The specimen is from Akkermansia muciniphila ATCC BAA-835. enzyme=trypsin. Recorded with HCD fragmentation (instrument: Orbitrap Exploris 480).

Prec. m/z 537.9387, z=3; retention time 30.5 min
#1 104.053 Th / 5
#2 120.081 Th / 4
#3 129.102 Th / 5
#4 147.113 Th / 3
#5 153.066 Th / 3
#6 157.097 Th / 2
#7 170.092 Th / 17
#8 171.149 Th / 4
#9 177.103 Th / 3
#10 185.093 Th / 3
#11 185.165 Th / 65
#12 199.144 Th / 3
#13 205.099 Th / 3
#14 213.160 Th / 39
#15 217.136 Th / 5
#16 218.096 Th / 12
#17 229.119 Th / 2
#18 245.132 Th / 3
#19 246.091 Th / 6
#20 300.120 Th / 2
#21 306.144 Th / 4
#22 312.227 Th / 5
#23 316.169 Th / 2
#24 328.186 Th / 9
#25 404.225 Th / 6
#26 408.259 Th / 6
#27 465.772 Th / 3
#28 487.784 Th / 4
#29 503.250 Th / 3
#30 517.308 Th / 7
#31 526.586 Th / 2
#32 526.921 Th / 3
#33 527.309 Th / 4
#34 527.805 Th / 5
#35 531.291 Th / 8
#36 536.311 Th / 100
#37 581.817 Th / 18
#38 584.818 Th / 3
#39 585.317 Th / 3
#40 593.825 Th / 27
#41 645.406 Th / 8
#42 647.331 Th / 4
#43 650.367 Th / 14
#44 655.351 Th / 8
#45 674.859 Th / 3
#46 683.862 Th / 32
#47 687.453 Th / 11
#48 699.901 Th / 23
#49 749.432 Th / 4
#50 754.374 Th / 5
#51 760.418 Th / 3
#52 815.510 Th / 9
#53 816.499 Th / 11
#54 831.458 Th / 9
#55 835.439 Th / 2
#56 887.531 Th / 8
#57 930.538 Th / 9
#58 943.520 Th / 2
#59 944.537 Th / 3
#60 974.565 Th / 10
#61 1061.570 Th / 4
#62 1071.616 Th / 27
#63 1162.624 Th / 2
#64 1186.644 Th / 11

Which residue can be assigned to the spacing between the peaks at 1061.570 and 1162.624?
The gap is 101.054, which matches threonine (T), residue mass 101.048.

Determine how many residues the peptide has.
Number of residues: 14.

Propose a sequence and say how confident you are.
NMGFTMDGLKITQR
How sure: secure, 99%

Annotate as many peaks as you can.
* 404.225 = y3
* 517.308 = y4
* 645.406 = y5
* 815.510 = y7
* 408.259 = y7^2
* 930.538 = y8
* 465.772 = y8^2
* 1061.570 = y9
* 531.291 = y9^2
* 1162.624 = y10
* 581.817 = y10^2
* 655.351 = y11^2
* 683.862 = y12^2
* 246.091 = b2
* 674.859 = y12-H2O^2
* 218.096 = a2
* 306.144 = internal GFT
* 104.053 = immonium M
* 120.081 = immonium F
Further peaks fit a co-eluting peptide: LVVLDPSAEGLRLTK (3+), giving y1 147.113, b2 213.160, b3 312.227, y6 687.453, y7 816.499, y8 887.531, y9 974.565, y10 1071.616, y11 1186.644